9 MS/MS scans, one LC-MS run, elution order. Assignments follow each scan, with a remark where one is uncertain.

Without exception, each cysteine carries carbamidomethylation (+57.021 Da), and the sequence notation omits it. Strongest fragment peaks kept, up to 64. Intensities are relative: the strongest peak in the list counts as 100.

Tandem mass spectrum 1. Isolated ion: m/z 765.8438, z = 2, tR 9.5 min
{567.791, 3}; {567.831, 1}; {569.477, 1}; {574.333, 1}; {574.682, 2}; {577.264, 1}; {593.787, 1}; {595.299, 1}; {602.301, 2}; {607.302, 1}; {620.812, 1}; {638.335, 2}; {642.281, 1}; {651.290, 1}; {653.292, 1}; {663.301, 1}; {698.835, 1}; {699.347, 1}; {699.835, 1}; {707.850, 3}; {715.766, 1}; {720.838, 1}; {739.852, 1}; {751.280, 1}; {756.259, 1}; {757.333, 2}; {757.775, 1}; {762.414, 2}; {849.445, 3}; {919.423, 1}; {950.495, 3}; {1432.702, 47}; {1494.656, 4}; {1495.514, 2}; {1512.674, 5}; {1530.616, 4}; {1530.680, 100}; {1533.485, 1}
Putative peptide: ASAS(ph)PSTSSTSSRPK [85%]; else anything else [15%]
Bond coverage: 6 of 14
Labelled peaks:
* 567.791 = y_11(2+)
* 574.333 = y_5
* 602.301 = y_12-H3PO4(2+)
* 642.281 = y_12-H2O(2+)
* 651.290 = y_12(2+)
* 757.333 = prec-NH3(2+)
* 762.414 = y_7
* 849.445 = y_8
* 950.495 = y_9
* 1530.680 = prec

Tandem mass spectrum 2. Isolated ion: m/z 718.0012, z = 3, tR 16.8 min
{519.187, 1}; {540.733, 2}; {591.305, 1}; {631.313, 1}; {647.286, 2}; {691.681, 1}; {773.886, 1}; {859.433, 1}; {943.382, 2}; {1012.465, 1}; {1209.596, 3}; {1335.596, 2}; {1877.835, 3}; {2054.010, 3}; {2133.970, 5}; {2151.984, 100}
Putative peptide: RTSSAQVEGGVHSLHSY(ph)EK [90%]
Bond coverage: 6 of 18
Labelled peaks:
* 519.187 = y_3
* 540.733 = y_8(2+)
* 631.313 = b_6
* 647.286 = y_11(2+)
* 773.886 = b_15(2+)
* 859.433 = b_8
* 943.382 = y_7
* 1209.596 = b_12
* 1877.835 = y_17-NH3
* 2151.984 = prec

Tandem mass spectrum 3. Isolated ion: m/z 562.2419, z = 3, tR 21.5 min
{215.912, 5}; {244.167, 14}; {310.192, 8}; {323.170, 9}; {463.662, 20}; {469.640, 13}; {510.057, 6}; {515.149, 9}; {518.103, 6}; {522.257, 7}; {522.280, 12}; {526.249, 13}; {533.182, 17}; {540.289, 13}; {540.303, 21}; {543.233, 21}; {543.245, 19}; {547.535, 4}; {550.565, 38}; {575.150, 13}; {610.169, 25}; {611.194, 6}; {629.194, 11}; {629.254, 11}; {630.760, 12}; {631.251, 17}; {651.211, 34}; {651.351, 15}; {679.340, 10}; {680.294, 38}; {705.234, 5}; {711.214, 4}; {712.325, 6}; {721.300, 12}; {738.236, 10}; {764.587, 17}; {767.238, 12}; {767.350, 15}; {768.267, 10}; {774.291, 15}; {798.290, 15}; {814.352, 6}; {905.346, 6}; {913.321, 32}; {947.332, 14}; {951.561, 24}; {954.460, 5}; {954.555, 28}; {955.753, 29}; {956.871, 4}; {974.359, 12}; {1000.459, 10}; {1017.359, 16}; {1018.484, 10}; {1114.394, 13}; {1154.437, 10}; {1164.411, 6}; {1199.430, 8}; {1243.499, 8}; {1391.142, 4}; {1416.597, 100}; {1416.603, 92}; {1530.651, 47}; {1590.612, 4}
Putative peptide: GPNGVY(ph)DFSQAHNAK [95%]
Bond coverage: 7 of 14
Labelled peaks:
* 540.289 = y_5
* 543.233 = y_14(3+)
* 630.760 = y_10(2+)
* 651.211 = b_6-NH3
* 680.294 = y_11(2+)
* 814.352 = y_14(2+)
* 913.321 = b_8-NH3
* 1000.459 = y_9-NH3
* 1017.359 = b_9
* 1199.430 = b_11-NH3
* 1243.499 = y_10-NH3
* 1416.597 = y_12
* 1530.651 = y_13

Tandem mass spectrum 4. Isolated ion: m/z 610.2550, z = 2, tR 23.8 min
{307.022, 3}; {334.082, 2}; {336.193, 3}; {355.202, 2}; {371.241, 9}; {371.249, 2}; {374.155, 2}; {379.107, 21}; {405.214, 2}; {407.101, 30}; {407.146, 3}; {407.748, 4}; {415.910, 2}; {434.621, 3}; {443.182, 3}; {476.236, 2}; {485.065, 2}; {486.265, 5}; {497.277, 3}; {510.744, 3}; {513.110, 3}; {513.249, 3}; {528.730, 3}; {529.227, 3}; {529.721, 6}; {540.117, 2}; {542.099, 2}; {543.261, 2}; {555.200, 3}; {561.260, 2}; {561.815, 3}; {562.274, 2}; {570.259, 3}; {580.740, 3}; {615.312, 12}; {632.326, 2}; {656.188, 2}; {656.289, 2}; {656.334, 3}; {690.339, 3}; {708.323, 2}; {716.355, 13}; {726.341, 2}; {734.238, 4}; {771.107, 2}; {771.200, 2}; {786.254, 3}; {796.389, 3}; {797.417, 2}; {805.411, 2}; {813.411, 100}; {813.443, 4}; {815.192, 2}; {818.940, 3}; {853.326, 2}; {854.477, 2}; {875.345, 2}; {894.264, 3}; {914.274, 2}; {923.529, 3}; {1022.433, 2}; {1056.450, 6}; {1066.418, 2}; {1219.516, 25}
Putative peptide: YY(ph)PTEDVPR [98%]
Bond coverage: 6 of 8
Labelled peaks:
* 371.241 = y_3
* 379.107 = a_2
* 407.101 = b_2
* 486.265 = y_4
* 528.730 = y_8(2+)
* 561.260 = prec-H3PO4(2+)
* 615.312 = y_5
* 716.355 = y_6
* 734.238 = b_5
* 796.389 = y_7-NH3
* 813.411 = y_7
* 1056.450 = y_8

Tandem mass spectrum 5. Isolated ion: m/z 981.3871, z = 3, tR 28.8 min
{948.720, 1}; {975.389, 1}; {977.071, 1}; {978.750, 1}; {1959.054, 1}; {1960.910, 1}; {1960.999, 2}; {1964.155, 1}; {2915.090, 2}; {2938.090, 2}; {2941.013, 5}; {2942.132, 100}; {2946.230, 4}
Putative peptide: GRLDSSEMDHSENEDY(ph)TMSS(ph)PLPGK [15%]; else GRLDSSEMDHSENEDYTMS(ph)S(ph)PLPGK [5%]; else GRLDS(ph)SEMDHSENEDYTMSS(ph)PLPGK [5%]; else GRLDSS(ph)EMDHSENEDYTMSS(ph)PLPGK [5%]; else anything else [70%]
Labelled peaks (best match):
* 948.720 = prec-H3PO4(3+)
* 975.389 = prec-H2O(3+)
* 2942.132 = prec

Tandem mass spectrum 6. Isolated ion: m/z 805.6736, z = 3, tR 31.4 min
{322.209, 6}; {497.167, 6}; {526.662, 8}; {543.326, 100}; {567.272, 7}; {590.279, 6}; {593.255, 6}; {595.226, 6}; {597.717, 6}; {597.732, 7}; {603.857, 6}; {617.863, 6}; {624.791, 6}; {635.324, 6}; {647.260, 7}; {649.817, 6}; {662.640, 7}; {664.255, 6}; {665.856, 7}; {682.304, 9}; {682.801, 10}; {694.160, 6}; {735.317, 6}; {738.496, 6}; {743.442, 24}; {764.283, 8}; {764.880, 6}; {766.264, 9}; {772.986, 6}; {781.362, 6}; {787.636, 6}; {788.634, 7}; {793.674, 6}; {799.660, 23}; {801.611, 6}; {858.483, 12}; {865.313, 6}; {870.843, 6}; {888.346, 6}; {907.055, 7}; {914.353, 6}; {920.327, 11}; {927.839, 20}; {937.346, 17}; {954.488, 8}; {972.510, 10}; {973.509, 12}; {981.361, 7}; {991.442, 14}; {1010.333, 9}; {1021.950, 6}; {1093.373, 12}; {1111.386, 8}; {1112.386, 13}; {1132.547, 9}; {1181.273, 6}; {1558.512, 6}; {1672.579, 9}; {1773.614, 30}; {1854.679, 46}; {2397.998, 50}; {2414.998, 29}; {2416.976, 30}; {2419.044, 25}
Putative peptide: TRS(ph)Y(ph)DNLTTACDNTVPLASR [55%]; else T(ph)RSY(ph)DNLTTACDNTVPLASR [25%]; else T(ph)RS(ph)YDNLTTACDNTVPLASR [5%]; else anything else [15%]
Labelled peaks (best match):
* 497.167 = b_7-NH3(2+)
* 543.326 = y_5
* 593.255 = b_10-H3PO4(2+)
* 597.717 = b_9-H2O(2+)
* 743.442 = y_7
* 799.660 = prec-H2O(3+)
* 927.839 = b_15-H2O(2+)
* 954.488 = y_9-H2O
* 972.510 = y_9
* 973.509 = y_9+i
* 1010.333 = b_7
* 1093.373 = b_8-H2O
* 1111.386 = b_8
* 1132.547 = y_10
* 1558.512 = b_12
* 1672.579 = b_13
* 1773.614 = b_14
* 1854.679 = b_15-H2O
* 2414.998 = prec

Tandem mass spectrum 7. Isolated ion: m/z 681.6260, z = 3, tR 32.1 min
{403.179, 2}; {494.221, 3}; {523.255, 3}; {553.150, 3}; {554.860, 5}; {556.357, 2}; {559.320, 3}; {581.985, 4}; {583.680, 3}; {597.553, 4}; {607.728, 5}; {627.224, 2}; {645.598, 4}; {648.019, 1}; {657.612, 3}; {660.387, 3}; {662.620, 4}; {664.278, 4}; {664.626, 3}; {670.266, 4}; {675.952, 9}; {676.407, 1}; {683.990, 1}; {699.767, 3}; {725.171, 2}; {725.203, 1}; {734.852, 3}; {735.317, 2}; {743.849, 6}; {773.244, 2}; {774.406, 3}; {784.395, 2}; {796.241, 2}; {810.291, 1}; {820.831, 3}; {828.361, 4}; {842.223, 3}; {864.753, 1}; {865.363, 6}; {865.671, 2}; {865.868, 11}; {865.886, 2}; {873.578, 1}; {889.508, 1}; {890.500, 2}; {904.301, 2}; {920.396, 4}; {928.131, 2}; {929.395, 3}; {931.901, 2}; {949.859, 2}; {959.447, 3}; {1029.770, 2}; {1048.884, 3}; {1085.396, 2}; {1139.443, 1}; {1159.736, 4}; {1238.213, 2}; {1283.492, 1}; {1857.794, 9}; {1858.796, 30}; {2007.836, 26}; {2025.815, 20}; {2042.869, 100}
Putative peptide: GQQY(ph)ESMDHIQAELSAR [90%]
Bond coverage: 7 of 16
Labelled peaks:
* 662.620 = y_16(3+)
* 675.952 = prec-NH3(3+)
* 734.852 = y_13-H2O(2+)
* 743.849 = y_13(2+)
* 773.244 = b_6
* 774.406 = y_7
* 865.363 = y_14(2+)
* 865.868 = y_14(2+)+i
* 904.301 = b_7
* 920.396 = y_15-H2O(2+)
* 929.395 = y_15(2+)
* 1857.794 = y_15
* 2042.869 = prec

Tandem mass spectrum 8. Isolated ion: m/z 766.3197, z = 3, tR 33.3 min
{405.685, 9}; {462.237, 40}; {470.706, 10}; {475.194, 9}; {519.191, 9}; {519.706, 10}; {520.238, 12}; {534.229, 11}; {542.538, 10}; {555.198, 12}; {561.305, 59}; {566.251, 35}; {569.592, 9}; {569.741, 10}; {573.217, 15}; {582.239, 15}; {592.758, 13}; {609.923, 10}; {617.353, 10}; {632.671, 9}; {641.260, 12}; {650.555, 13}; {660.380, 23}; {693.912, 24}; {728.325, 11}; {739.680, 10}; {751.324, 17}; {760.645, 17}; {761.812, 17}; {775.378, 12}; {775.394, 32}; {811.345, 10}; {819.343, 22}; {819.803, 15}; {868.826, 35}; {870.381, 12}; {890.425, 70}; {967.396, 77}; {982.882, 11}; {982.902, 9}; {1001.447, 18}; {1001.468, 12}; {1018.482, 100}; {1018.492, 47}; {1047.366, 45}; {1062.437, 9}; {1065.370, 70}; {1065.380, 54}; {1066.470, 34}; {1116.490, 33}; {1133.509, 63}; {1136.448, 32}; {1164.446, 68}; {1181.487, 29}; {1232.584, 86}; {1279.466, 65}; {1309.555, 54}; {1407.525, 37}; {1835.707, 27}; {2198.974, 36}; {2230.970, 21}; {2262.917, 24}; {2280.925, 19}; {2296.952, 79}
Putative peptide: LMHNAS(ph)DSEVDQDDVVEWK [98%]
Bond coverage: 9 of 18
Labelled peaks:
* 462.237 = y_3
* 561.305 = y_4
* 660.380 = y_5
* 751.324 = b_7-H3PO4
* 760.645 = prec-NH3(3+)
* 775.394 = y_6
* 868.826 = b_15(2+)
* 890.425 = y_7
* 967.396 = b_9-H3PO4
* 982.882 = b_17(2+)
* 1001.447 = y_8-NH3
* 1018.482 = y_8
* 1047.366 = b_9-H2O
* 1065.370 = b_9
* 1066.470 = b_10-H3PO4
* 1116.490 = y_9-NH3
* 1133.509 = y_9
* 1136.448 = a_10
* 1164.446 = b_10
* 1181.487 = b_11-H3PO4
* 1232.584 = y_10
* 1279.466 = b_11
* 1309.555 = b_12-H3PO4
* 1407.525 = b_12
* 1835.707 = b_16
* 2296.952 = prec

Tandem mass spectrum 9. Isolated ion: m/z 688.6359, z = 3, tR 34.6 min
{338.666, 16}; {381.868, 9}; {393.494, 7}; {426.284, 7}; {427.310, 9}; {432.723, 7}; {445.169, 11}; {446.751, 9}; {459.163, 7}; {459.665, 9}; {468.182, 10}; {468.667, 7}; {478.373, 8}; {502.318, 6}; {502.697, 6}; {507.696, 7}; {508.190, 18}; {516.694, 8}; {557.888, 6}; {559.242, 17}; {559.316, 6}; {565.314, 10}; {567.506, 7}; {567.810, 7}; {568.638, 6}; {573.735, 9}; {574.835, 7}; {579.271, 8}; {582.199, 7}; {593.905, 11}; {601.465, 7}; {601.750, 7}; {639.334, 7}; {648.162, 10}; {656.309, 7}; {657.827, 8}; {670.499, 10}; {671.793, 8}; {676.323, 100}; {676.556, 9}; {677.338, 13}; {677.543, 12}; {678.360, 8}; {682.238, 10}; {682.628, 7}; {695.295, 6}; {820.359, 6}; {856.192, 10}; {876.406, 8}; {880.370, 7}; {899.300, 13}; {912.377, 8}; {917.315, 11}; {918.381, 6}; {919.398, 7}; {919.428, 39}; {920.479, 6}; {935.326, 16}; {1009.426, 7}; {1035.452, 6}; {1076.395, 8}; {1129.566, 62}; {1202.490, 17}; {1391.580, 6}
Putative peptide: EHSPY(ph)GPSPLGWPSSETR [85%]; else anything else [15%]
Bond coverage: 6 of 17
Labelled peaks:
* 338.666 = y_6(2+)
* 459.163 = b_8-H2O(2+)
* 507.696 = b_9-H2O(2+)
* 516.694 = b_9(2+)
* 579.271 = y_5
* 582.199 = PY(ph)GPS internal
* 601.750 = b_11(2+)
* 676.323 = y_6
* 682.628 = prec-H2O(3+)
* 917.315 = b_8-H2O
* 919.428 = y_8
* 935.326 = b_8
* 1129.566 = y_10
* 1202.490 = b_11

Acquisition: Sample organism: Homo sapiens. Sample conditions: strain: HEK293T; material: cell lysate; extract: TiO2 phosphopeptide enrichment. Protein cleavage by trypsin.